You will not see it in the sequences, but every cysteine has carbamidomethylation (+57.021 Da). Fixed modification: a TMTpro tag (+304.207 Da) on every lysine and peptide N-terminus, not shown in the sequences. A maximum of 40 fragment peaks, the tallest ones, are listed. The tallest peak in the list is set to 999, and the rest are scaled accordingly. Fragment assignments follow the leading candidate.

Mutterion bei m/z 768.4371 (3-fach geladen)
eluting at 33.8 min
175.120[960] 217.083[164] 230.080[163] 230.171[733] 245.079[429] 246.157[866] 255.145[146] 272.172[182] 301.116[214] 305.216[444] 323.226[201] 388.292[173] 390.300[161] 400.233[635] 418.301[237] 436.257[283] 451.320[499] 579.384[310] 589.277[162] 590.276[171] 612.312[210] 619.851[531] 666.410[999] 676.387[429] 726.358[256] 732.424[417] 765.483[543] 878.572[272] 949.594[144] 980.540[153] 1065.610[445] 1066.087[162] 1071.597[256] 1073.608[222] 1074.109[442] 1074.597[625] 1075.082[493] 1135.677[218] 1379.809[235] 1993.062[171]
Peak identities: y1 +R = 175.120 | y2 +P = 272.172 | y3 +Q = 400.233 | y5 +PD = 612.312 | y6 +N = 726.358 | y9 +LLI = 1065.610 | b6++ = 619.851 | b7++ +L = 676.387 | y2-NH3 = 255.145 | intact tag = 305.216
Peptide matches: {"KAEEGDLLINPDQPR": "very strong"}
Monoisotopic mass: 2302.2778 Da
Mass error: +5.1 ppm
Protein match: Leucine-rich repeat serine/threonine-protein kinase 2 (Lrrk2, Q5S006)
Residues the ladder does not order: K1-D6, P11-D12

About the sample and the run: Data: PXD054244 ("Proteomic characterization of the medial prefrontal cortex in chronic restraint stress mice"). Material from Mus musculus was analysed. The sample: material: medial prefrontal cortex. The protein sample was treated with trypsin for digestion. The measurements were made on Orbitrap Fusion Lumos.